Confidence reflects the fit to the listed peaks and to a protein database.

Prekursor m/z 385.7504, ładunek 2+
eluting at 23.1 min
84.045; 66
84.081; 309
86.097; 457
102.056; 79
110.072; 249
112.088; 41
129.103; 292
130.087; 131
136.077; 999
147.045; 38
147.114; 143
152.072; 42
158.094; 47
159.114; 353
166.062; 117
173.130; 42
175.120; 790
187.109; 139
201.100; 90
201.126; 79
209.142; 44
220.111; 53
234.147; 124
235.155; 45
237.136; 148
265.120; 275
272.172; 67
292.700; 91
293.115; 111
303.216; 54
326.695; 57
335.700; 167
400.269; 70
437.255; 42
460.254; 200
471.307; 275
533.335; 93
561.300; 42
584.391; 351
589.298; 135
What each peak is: 175.12 -> y1+ | 86.10 -> immonium L/I | 159.11 -> a2+ | 584.39 -> y5+ | 84.08 -> immonium K-NH3 | 471.31 -> y4+ | 187.11 -> b2+ | 292.70 -> y5++ | 400.27 -> y3+ | 272.17 -> y2+ | 158.09 -> y1-NH3+ | 112.09 -> immonium R-NH3
Peptide: SVIAKPR
Confidence: secure
Close rivals: none in contention
Modified residues: none
Chemical formula: C34H63N11O9
Calculated mass: 769.4810 Da
Mass error: +6.8 ppm
Matched intensity: 43%
Bonds covered: 5 of 6
Protein match: Hemolin (A0A8R2M820)
Residues: 4742-4748
Species: Bombyx mori
Neutral mass: 769.486 Da
Order not fixed by the main ion series: S1-V2

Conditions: The analysed material came from Bombyx mori. Experimental condition: material: whole animal; time: egg, freshly laid (white); stage: egg. Protein cleavage by trypsin. How were the spectra acquired? On Orbitrap Exploris 480, using HCD.